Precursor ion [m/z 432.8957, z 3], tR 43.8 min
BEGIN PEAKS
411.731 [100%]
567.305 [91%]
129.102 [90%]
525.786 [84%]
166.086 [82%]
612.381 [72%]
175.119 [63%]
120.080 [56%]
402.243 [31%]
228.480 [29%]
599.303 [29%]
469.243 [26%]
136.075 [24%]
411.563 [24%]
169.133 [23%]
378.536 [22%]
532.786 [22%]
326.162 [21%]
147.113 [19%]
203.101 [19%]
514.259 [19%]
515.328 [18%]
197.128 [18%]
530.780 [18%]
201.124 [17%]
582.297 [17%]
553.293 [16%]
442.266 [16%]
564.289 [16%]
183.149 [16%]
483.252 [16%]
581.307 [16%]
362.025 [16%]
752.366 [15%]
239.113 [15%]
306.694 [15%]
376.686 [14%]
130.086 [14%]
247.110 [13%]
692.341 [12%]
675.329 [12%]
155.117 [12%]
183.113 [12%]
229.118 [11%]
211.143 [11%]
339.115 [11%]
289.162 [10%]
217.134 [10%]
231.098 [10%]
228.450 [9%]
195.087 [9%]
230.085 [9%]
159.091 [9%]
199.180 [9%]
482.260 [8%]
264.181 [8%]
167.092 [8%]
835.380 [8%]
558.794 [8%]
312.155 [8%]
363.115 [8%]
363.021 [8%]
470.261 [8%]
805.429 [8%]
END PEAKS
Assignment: VM[+15.9949]LDLQSYRR
Chance of being right: 0.99
Mods: oxidation on M2
Precursor mass error: -0.3 ppm
Share of listed intensity explained: 36%
Backbone bonds with an ion: 6 of 9
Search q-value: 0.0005
Species: Homo sapiens
Precursor neutral mass: 1295.665 Da
Identified fragments: y(6)++ 411.731; y(9)-CH4SO++ 567.305; y(8)++ 525.786; y(1) 175.119; y(9)++ 599.303; y(7)++ 469.243; immonium Y 136.075; prec-CH4SO+++ 411.563; y(4)-NH3 564.289; y(4) 581.307; b(2) 247.110; y(5)-NH3 692.341; b(2)-CH4SO 183.113; int. LDLQ 470.261; y(6)-NH3 805.429
Likely interfering peptide: LKEALQPLINR [z=3] - y(2) 289.162; y(3) 402.243; b(4) 442.266; y(4) 515.328; y(5) 612.381

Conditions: Organism(s): Homo sapiens. Pull-down of endogenously NeonGreen-tagged DNA polymerase theta (Polθ) from nuclear extracts of HEK-293T knock-in cells to identify its binding partners, compared with the same beads incubated in extracts of untagged parental HEK cells. The study addresses how Polθ repairs DNA double-strand breaks in mitosis and interacts with homologous recombination proteins; three independent experiments were analysed. Conditions of this sample: strain: HEK-293T; material: nuclear extract; extract: mNeonGreen-Trap immunoprecipitation. The peptides result from digestion with trypsin. Mass spectrometer Orbitrap Exploris 480, fragmentation HCD.